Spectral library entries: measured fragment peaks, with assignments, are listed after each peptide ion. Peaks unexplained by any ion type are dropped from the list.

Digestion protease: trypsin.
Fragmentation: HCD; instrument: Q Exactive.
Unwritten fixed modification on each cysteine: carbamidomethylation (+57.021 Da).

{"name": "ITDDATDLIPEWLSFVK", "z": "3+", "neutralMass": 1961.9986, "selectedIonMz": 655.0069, "peaks": [[120.081,39,"imm F"],[129.103,34,"y1-H2O+"],[130.086,20,"y1-NH3+"],[147.112,36,"y1+"],[403.143,31,"internal TDDA"],[413.182,49,"internal PEW"],[445.195,15,"b4+"],[480.281,34,"y4+"],[503.272,62,"y8++"],[516.233,15,"b5+"],[613.294,22,"internal PEWLS"],[714.294,24,"b7-H2O+"],[732.297,59,"b7+"],[779.444,65,"y6+"],[845.382,20,"b8+"],[908.493,23,"y7+"],[1005.538,100,"y8+"]]}
ID confidence: very strong